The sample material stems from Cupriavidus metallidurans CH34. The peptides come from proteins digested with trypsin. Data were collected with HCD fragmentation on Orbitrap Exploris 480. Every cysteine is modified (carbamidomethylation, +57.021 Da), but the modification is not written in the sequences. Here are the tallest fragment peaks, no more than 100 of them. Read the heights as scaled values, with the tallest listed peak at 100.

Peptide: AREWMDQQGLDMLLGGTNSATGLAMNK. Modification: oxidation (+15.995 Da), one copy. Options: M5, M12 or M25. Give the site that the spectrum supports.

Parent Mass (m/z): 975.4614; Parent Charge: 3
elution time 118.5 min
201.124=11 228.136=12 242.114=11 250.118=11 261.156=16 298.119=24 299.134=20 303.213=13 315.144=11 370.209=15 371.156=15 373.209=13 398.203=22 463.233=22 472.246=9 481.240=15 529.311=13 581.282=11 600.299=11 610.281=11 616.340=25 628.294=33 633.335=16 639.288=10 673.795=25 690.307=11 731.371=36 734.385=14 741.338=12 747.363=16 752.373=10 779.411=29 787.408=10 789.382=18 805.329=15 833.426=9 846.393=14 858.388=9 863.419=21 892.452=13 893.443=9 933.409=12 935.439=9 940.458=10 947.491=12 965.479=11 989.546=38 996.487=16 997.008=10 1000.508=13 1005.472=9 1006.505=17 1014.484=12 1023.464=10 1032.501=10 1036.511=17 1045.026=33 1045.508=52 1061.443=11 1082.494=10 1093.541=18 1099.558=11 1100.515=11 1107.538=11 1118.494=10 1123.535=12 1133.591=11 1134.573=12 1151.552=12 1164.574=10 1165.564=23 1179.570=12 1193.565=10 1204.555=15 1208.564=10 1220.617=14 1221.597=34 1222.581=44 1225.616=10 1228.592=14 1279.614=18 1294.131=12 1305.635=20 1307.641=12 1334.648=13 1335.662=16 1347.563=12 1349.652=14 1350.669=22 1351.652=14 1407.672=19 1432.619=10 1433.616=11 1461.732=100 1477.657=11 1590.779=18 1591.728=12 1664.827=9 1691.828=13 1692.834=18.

The modification is placed on M5, which gives AREWM[Oxidation]DQQGLDMLLGGTNSATGLAMNK. The evidence from b11++ at 673.795, b6+ at 805.329 and y20++ at 996.487 fits M5 and not M12. Placement on M5 fits y4+ at 463.233, b11++ at 673.795 and y13+ at 1221.597; placement on M25 does not.

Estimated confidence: 0.99
Interpreted peaks: 261.156 -> y2+; 463.233 -> y4+; 633.335 -> y6+; 673.795 -> b11++; 690.307 -> b5+; 734.385 -> y7+; 787.408 -> y8-H2O+; 805.329 -> b6+; 892.452 -> y9+; 996.487 -> y20++; 1006.505 -> y10+; 1061.443 -> b8+; 1107.538 -> y11+; 1164.574 -> y12+; 1204.555 -> y13-NH3+; 1221.597 -> y13+; 1222.581 -> b23-H2O++; 1334.648 -> y14+; 1335.662 -> y14+ isotope